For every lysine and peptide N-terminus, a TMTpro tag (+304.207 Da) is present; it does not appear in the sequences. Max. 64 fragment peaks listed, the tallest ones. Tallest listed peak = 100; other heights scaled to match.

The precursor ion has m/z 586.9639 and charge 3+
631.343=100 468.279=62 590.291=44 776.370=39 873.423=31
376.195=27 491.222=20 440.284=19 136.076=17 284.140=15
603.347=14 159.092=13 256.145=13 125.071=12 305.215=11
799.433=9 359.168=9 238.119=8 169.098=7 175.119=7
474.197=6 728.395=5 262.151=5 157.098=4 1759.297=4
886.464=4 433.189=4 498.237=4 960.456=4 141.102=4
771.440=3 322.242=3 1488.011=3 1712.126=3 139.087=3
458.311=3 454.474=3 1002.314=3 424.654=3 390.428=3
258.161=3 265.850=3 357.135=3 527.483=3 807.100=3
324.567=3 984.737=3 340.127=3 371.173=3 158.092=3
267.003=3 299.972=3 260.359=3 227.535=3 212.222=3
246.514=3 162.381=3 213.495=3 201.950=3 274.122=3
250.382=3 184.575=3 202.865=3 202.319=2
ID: YYPASPWVDNSR
Match confidence: 0.99
Mass error: +0.1 ppm | Explained intensity: 80% | Cleavages seen: 11 of 11 | Protein match: Voltage-dependent calcium channel subunit alpha-2/delta-1 (Cacna2d1, O08532) | Location: 217-228
Peak annotations:
y1	175.119
y2	262.151
y3	376.195
y4	491.222
y5	590.291
y6	776.370
y7	873.423
y8	960.456
b1	468.279
b2	631.343
b3	728.395
b4	799.433
b5	886.464
y1-NH3	158.092
y3-NH3	359.168
y4-NH3	474.197
a1	440.284
a2	603.347
a4	771.440
int(PA-CO)	141.102
int(PA)	169.098
int(PW-CO)	256.145
int(PW)	284.140
int(SPW)	371.173
int(PWVD)	498.237
immonium Y	136.076
immonium W	159.092
cleaved tag	305.215

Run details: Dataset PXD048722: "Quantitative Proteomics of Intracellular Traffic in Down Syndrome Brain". Sample: Mus musculus. Conditions of this sample: strain: Ts65Dn x B6C3F1 offspring; material: cerebral cortex synaptic fraction; extract: Triton-insoluble synaptic fraction. The peptides result from digestion with trypsin. Mass spectrometer: Orbitrap Fusion.